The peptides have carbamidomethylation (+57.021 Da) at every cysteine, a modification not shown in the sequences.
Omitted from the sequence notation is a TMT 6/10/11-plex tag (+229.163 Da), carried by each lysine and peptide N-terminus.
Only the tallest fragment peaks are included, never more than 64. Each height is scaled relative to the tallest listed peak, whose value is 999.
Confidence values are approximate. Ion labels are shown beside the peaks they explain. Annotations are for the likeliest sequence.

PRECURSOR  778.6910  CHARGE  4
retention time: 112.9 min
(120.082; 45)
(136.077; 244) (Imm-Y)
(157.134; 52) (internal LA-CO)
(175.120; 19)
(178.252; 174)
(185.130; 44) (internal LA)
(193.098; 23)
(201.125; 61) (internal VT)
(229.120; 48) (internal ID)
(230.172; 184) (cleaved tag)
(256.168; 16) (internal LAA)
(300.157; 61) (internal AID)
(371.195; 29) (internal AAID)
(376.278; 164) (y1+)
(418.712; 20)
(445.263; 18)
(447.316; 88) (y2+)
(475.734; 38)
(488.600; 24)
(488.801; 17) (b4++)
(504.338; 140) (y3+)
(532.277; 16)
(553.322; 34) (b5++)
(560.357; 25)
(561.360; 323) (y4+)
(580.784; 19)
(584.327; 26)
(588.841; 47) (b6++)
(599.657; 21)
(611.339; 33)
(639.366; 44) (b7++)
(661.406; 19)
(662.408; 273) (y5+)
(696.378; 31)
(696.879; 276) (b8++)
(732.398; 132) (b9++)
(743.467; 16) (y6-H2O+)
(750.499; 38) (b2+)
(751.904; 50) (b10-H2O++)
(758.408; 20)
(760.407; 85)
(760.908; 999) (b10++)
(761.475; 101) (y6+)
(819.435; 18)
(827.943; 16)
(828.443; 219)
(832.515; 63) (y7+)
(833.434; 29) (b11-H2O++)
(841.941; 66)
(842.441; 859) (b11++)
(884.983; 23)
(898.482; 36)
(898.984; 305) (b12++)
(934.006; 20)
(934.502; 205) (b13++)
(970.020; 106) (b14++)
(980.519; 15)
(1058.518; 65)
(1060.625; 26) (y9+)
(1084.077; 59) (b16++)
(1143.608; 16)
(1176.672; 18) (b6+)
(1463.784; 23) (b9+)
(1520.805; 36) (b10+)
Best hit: YKPEEATDAGYLAAIDLAVTGGAK (high, 99%)
Molecular formula: C132[13C]12H230N29[15N]3O43
Precursor mass error: +7.7 ppm
Explained intensity: 82%
Bond coverage: 21 of 23
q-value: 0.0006
Protein: Basic membrane lipoprotein (Dhaf_2259, B8FSS9)
Position in protein: 82-105
Protein's organism: Desulfitobacterium hafniense
Cleavage: one end was not made by the enzyme
Order not shown by the fragments: Y1-K2, P3-E4

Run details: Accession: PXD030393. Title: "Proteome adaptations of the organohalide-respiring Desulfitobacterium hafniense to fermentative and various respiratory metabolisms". The sample was taken from Desulfitobacterium hafniense DCB-2. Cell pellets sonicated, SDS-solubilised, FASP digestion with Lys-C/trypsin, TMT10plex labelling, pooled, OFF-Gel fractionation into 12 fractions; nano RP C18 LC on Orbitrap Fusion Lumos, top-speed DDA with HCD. Peptides were produced with trypsin as the protease. Fragmentation: HCD; instrument: Orbitrap Fusion Lumos.